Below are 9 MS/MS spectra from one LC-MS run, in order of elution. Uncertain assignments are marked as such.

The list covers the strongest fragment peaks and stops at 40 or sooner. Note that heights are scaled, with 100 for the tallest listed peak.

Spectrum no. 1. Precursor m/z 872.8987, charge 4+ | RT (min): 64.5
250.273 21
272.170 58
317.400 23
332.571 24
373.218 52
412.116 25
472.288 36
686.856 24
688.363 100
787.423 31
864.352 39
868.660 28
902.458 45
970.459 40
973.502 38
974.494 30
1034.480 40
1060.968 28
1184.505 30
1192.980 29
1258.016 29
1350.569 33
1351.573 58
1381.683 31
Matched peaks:
| m/z | ion |
|---|---|
| 272.170 | y2 +PR |
| 373.218 | y3 +T |
| 472.288 | y4 +V |
| 688.363 | y6 +SE |
| 787.423 | y7 +V |
| 902.458 | y8 +D |
| 973.502 | y9 +A |
| 1034.480 | b21++ |
| 1350.569 | b27++ |
| 1184.505 | b24-NH3++ |
Candidate: QVGRKVTSPSSSSSSSSSDSESDDEADVSEVTPR picked at isotope +2, 0.60; or anything else, 0.40

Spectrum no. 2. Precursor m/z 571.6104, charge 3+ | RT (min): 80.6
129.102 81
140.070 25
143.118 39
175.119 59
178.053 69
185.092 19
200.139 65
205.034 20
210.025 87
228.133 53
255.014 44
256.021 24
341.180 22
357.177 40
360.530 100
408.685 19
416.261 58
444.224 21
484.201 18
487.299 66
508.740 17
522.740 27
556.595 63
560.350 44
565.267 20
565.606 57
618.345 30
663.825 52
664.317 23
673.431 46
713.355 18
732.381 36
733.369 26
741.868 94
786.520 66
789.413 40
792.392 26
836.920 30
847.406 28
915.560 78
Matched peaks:
| m/z | ion |
|---|---|
| 175.119 | y1 +R |
| 416.261 | y3 +LQ |
| 487.299 | y4 +A |
| 618.345 | y5 +M |
| 732.381 | y6 +N |
| 663.825 | y11++ |
| 713.355 | y12++ +V |
| 741.868 | y13++ +G |
| 792.392 | y14++ +T |
| 484.201 | b5-H2O |
| 565.606 | parent-H2O+++ |
| 444.224 | int. MALQ |
Candidate: ETGVDLTKDNMALQR plus a sodium ion in place of a proton (+21.982 Da), site not determined, 0.90

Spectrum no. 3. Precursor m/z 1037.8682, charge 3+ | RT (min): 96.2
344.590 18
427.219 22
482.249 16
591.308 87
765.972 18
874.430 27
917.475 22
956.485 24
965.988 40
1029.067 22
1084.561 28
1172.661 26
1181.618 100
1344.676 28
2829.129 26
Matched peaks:
| m/z | ion |
|---|---|
| 591.308 | y5 |
| 874.430 | y8 +PGE |
| 1084.561 | y10 +PI |
| 1181.618 | y11 +P |
| 1344.676 | y12 +Y |
| 956.485 | b17-H2O++ |
Candidate: QKVEQNAAPSHTKFSIYPPIPGEESSLR picked at isotope +1, 0.25; or QKVEQN(deam)AAPSHTKFSIYPPIPGEESSLR, 0.25; or QKVEQ(deam)NAAPSHTKFSIYPPIPGEESSLR, 0.05; or anything else, 0.45
The 1 Da shift has two readings: isotope or deamidation.

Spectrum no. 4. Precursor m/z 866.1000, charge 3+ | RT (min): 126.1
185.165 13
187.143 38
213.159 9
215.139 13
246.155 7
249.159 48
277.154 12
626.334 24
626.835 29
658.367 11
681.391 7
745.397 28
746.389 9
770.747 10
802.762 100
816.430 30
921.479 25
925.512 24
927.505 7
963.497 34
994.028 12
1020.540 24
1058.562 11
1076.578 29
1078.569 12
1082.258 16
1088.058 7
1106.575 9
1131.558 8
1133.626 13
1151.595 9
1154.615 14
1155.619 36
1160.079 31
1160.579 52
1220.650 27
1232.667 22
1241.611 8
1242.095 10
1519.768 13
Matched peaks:
| m/z | ion |
|---|---|
| 246.155 | y2 +AR |
| 658.367 | y6 |
| 745.397 | y7 +S |
| 816.430 | y8 +A |
| 963.497 | y9 +F |
| 1076.578 | y10 +L |
| 1232.667 | y12 +GV |
| 1088.058 | y20++ |
| 1131.558 | y21++ +S |
| 1160.079 | y22++ +G |
| 1241.611 | y23++ +Y |
| 277.154 | b2 +LY |
| 1058.562 | y10-H2O |
| 249.159 | a2 |
| 1160.579 | y22++ iso1 |
Candidate: LYGSGDQEAWQKGVLFASGQNLAR picked at isotope +1, 0.75; or LYGSGDQEAWQ(deam)KGVLFASGQNLAR, 0.05; or anything else, 0.20
The 1 Da shift has two readings: isotope or deamidation.

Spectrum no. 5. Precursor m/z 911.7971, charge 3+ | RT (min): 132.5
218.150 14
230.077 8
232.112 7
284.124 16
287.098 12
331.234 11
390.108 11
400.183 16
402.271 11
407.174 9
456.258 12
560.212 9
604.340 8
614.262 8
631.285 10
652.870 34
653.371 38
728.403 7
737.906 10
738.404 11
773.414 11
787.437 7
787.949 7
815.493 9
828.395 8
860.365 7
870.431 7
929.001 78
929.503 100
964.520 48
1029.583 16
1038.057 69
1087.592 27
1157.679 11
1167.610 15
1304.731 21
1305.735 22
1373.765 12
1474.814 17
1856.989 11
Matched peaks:
| m/z | ion |
|---|---|
| 218.150 | y2 +AK |
| 331.234 | y3 +L |
| 402.271 | y4 +A |
| 815.493 | y8 |
| 1029.583 | y10 +DV |
| 1157.679 | y11 +K |
| 1373.765 | y13 +SE |
| 1474.814 | y14 +T |
| 737.906 | y14++ |
| 787.437 | y15++ +V |
| 1856.989 | y18 +PAD |
| 929.001 | y18++ |
| 964.520 | y19++ +A |
| 1038.057 | y20++ +F |
| 1087.592 | y21++ +V |
| 1167.610 | y22++ +C(cam) |
| 400.183 | b4 |
| 560.212 | b5 +C(cam) |
| 860.365 | b8-NH3 |
| 230.077 | int. NN(deam) |
| 284.124 | int. PAD |
| 287.098 | int. GNN(deam) |
| 390.108 | int. NN(deam)C(cam) |
| 407.174 | int. C(cam)VF |
| 738.404 | y14++ iso1 |
| 929.503 | y18++ iso1 |
Candidate: LGNN(deam)C(cam)VFAPADVTSEKDVQTALALAK, 0.55; or LGN(deam)NC(cam)VFAPADVTSEKDVQTALALAK, 0.40
The site of the modification is ambiguous.

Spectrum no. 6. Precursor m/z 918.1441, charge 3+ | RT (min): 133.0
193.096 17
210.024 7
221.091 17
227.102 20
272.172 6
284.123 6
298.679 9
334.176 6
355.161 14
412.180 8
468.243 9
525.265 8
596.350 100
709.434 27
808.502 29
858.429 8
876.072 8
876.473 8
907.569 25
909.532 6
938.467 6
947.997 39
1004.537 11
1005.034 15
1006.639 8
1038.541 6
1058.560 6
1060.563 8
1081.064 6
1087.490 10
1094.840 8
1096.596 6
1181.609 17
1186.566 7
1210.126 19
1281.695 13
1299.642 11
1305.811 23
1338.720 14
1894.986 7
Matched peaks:
| m/z | ion |
|---|---|
| 272.172 | y2 +PR |
| 596.350 | y6 |
| 298.679 | y6++ |
| 709.434 | y7 +I |
| 808.502 | y8 +V |
| 907.569 | y9 +V |
| 1006.639 | y10 +V |
| 1281.695 | y12 +C(cam)D |
| 1338.720 | y13 +G |
| 1210.126 | y22++ |
| 334.176 | b3 +YLG |
| 227.102 | int. PE |
| 284.123 | int. GPE |
| 355.161 | int. PEQ |
| 412.180 | int. GPEQ |
| 468.243 | int. PEQL |
Candidate: YLGPEQLPDC(cam)LKGC(cam)DVVVIPAGVPR, 0.90
PTMs: carbamidomethylation on C10 and carbamidomethylation on C14
Calculated mass: 2751.4088 Da
Explained intensity: 54%
Bonds covered: 9 of 24
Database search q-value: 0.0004
Peptide ends: one end was not made by the enzyme

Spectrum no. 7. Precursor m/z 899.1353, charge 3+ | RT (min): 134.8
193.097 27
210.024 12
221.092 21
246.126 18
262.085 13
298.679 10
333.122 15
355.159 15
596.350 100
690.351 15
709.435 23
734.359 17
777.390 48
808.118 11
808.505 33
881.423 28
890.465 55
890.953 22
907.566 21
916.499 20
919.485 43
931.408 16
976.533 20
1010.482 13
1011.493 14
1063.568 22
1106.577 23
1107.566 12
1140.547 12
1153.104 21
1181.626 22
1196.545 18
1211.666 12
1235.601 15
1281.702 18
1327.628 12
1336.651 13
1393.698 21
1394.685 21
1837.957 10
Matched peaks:
| m/z | ion |
|---|---|
| 596.350 | y6 |
| 298.679 | y6++ |
| 709.435 | y7 +I |
| 808.505 | y8 +V |
| 907.566 | y9 +V |
| 1281.702 | y13 |
| 1837.957 | y18 |
| 919.485 | y18++ |
| 1153.104 | y22++ |
| 221.092 | b2 +GY |
| 193.097 | a2 |
| 355.159 | int. PEQ |
Candidate: GYLGPEQLPDCLKGCDVVVIPAGVPR, 0.90
PTMs: none
Calculated mass: 2694.3873 Da
Explained intensity: 39%
Bonds covered: 8 of 25
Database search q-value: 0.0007

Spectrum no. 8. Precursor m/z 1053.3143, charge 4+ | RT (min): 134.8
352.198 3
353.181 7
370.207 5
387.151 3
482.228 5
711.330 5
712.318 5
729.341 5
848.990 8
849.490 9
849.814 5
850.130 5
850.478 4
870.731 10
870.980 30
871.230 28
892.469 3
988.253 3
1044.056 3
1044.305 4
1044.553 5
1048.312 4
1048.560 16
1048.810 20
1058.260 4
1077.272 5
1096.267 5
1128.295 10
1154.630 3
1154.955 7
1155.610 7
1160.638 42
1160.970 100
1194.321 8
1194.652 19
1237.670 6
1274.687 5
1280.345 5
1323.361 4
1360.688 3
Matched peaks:
| m/z | ion |
|---|---|
| 848.990 | y13++ |
| 849.814 | y21+++ |
| 1128.295 | y30+++ |
| 1160.638 | y31+++ +P |
| 1194.321 | y32+++ +T |
| 1280.345 | y34+++ +EE |
| 370.207 | b3 +QLQ |
| 729.341 | b6 +EET |
| 352.198 | b3-H2O |
| 353.181 | b3-NH3 |
| 482.228 | b4-NH3 |
| 711.330 | b6-H2O |
| 712.318 | b6-NH3 |
| 1048.312 | parent-H2O++++ |
| 1048.560 | parent-NH3++++ |
| 387.151 | int. QEE |
| 849.490 | y13++ iso1 |
| 1048.810 | parent-NH3++++ iso1 |
| 1160.970 | y31+++ iso1 |
| 1194.652 | y32+++ iso1 |
Candidate: QLQEETPPGGPLTEALPPARKEGDLPPLWWYIVTRPR picked at isotope +2, 0.60; or anything else, 0.40

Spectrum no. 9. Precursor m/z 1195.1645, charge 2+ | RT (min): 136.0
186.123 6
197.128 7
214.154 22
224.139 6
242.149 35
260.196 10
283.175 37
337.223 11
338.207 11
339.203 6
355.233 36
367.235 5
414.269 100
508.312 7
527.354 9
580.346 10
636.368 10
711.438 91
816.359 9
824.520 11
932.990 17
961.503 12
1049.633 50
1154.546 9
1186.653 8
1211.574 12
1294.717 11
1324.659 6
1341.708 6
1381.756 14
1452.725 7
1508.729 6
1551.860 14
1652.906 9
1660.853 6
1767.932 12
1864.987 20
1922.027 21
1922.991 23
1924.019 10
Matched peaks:
| m/z | ion |
|---|---|
| 260.196 | y2 +KI |
| 414.269 | y4 +PG |
| 527.354 | y5 +L |
| 711.438 | y7 +PS |
| 824.520 | y8 +L |
| 1049.633 | y11 +PGA |
| 1294.717 | y14 +GGM |
| 1381.756 | y15 +S |
| 1551.860 | y17 +GL |
| 1652.906 | y18 +T |
| 1767.932 | y19 +N(deam) |
| 1864.987 | y20 +P |
| 932.990 | y20++ |
| 1922.027 | y21 +G |
| 961.503 | y21++ |
| 242.149 | b2 +QI |
| 355.233 | b3 +L |
| 224.139 | b2-H2O |
| 337.223 | b3-H2O |
| 338.207 | b3-NH3 |
| 508.312 | b5-NH3 |
| 1660.853 | b18-H2O |
| 214.154 | a2 |
| 1186.653 | parent-NH3++ |
| 186.123 | int. GK |
| 283.175 | int. PGK |
| 339.203 | int. PGAL |
| 580.346 | int. PSLPGK |
Candidate: QILLGPN(deam)TGLSGGMPGALPSLPGKI, 0.98
PTMs: deamidation on N7
Calculated mass: 2388.3087 Da
Explained intensity: 84%
Bonds covered: 15 of 24
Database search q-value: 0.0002

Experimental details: The study covers Homo sapiens and Mus musculus. The protease here was trypsin. The data come from Q Exactive.